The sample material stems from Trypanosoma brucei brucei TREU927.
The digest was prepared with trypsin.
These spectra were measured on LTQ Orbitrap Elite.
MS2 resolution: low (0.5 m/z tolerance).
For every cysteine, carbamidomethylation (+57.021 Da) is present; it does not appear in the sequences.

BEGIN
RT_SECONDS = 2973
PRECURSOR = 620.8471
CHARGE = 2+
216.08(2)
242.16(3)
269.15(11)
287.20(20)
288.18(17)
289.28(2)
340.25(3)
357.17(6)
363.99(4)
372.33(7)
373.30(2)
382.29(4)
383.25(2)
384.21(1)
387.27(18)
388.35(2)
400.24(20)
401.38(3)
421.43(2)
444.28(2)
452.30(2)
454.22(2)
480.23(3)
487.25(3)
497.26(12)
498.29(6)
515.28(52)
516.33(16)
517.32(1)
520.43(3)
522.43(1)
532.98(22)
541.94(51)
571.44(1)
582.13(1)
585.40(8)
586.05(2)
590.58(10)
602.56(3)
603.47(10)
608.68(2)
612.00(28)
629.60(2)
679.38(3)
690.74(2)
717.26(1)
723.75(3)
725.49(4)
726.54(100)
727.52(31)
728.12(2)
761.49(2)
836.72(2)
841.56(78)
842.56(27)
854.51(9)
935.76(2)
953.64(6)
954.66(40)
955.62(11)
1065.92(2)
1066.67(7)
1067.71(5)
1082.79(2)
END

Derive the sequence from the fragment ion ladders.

From precursor m/z 620.8471 and charge 2+, the neutral mass comes to 1239.680 Da.

From a start of water plus a proton (19.018), the y ions read from the C-terminal end:
y(n) 387.27: +368.25 = a gap that this step does not resolve
y(n) 516.33: +129.06 = E
y(n) 629.60: +113.27 = L/I
y(n) 726.54: +96.94 = P
y(n) 841.56: +115.02 = D
y(n) 954.66: +113.10 = L/I
Last y ion to MH+: 286.03 = a gap that this step does not resolve

With a proton (1.007) as the starting point, the b ladder from the N-terminus reads:
b(n) 287.20: +286.19 = a gap that this step does not resolve
b(n) 400.24: +113.04 = L/I
b(n) 515.28: +115.04 = D
b(n) 725.49: +210.21 = a gap that could be L/I + P
b(n) 854.51: +129.02 = E
b(n) 953.64: +99.13 = V
b(n) 1066.67: +113.03 = L/I
Between the last b ion and the whole peptide (MH+ - H2O): 156.01 = R

Combined: <gap 286.19>LDPLEVLR. These steps give only the mass of each gap. L stands for leucine or isoleucine, which have the same mass.

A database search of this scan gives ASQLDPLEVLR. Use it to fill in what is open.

Gap 286.19 -> ASQ (286.128)
Calculated mass 1239.682 Da; observed 1239.680 Da.

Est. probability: 99%
Fragment assignments: 387.27: y3, 516.33: y4, 629.60: y5, 726.54: y6, 363.99: y6++, 841.56: y7, 421.43: y7++, 954.66: y8, 541.94: y9++, 585.40: y10++, 287.20: b3, 400.24: b4, 515.28: b5, 725.49: b7, 854.51: b8, 953.64: b9, 1066.67: b10, 532.98: y9-H2O++, 269.15: b3-H2O, 382.29: b4-H2O, 497.26: b5-H2O, 372.33: a4, 487.25: a5, 612.00: precursor-H2O++, 388.35: y3 isotope, 401.38: b4 isotope, 517.32: y4 isotope, 727.52: y6 isotope, 842.56: y7 isotope, 955.62: y8 isotope, 1067.71: b10 isotope